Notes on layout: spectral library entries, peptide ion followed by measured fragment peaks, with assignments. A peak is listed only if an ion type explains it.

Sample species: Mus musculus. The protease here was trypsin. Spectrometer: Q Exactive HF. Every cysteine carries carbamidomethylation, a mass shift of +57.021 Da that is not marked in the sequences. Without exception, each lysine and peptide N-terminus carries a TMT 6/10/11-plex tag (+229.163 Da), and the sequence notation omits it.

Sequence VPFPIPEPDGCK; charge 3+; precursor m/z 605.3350
120.081 10 immonium F
183.150 8 PI-CO internal
185.092 6 PD-CO internal
199.108 19 PE-CO internal
211.144 3 PI internal
213.087 6 PD internal
217.134 5 PF-CO internal
227.103 12 PE internal
230.170 100 intact tag
245.129 10 PF internal
270.109 3 PDG internal
301.244 16 a1
329.239 51 b1
342.181 3 PFP internal
376.276 30 y1
394.203 3 y5-H2O^2+
403.208 7 y5^2+
426.292 8 b2
536.308 7 y2
545.366 16 a3
573.361 65 b3
593.328 33 y3
642.419 2 a4
670.414 3 b4
708.356 16 y4
755.503 6 a5
783.497 6 b5
805.409 20 y5
916.440 2 y6-H2O
1031.505 6 y7
Est. probability: 99%

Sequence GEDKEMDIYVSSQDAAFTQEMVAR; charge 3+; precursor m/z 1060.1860
120.081 2 immonium F
136.076 4 immonium Y
175.119 7 y1
230.114 3 TQ internal
230.171 23 intact tag
258.109 2 QE internal
345.225 2 y3
416.235 3 b2
476.267 7 y4
506.227 2 FTQE internal
509.286 8 b5^2+
531.263 18 b3
574.806 2 b6^2+
632.319 100 b7^2+
688.861 17 b8^2+
733.372 3 y6
770.393 13 b9^2+
819.926 4 b10^2+
981.489 3 y8
1052.519 4 y9
1123.560 16 y10
1238.584 3 y11
1263.632 4 b7
1540.702 3 y14
Est. probability: 99%

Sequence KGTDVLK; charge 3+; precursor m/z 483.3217
230.170 100 intact tag
294.218 3 b1^2+
376.275 35 y1
430.765 56 b4^2+
480.300 5 b5^2+
489.360 13 y2
536.842 4 b6^2+
588.428 12 y3
860.523 10 b4
959.595 3 b5
Est. probability: 95%

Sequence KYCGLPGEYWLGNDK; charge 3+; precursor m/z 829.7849
136.076 12 immonium Y
159.092 11 immonium W
230.170 100 intact tag
284.124 11 PGE internal
376.276 42 y1
397.209 2 LPGE internal
447.187 7 PGEY internal
455.765 6 b3^2+
484.275 14 b4^2+
491.303 5 y2
540.818 17 b5^2+
587.427 9 b1
617.855 9 b7^2+
662.367 21 y4
682.376 13 b8^2+
763.909 2 b9^2+
775.451 12 y5
910.523 4 b3
961.531 2 y6
967.544 10 b4
1052.633 12 a5
1080.629 9 b5
Est. probability: 99%

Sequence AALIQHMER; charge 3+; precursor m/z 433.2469
158.093 6 y1-NH3
175.119 33 y1
230.170 41 intact tag
233.096 4 ME-CO internal
261.090 5 ME internal
266.125 2 QH internal
269.107 12 HM internal
273.212 8 a1
286.634 4 y4^2+
287.135 4 y2-NH3
301.207 30 b1
304.162 8 y2
342.149 2 y5-NH3^2+
344.249 18 a2
372.244 100 b2
418.176 4 y3-NH3
435.202 21 y3
457.334 18 a3
485.329 68 b3
555.235 4 y4-NH3
570.419 3 a4
572.261 18 y4
598.413 10 b4
682.310 2 y5-H2O
683.293 9 y5-NH3
700.320 7 y5
726.471 3 b5
813.405 2 y6
Est. probability: 99%

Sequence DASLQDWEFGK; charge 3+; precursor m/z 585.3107
120.081 48 immonium F
159.092 57 immonium W
201.123 4 SL internal
230.170 100 intact tag
244.093 4 QD internal
345.196 10 b1
376.276 55 y1
416.234 20 b2
433.297 56 y2
485.256 11 b3-H2O
503.266 42 b3
580.366 39 y3
588.355 13 a4
616.350 21 b4
709.411 4 y4
744.409 14 b5
859.435 36 b6
Est. probability: 99%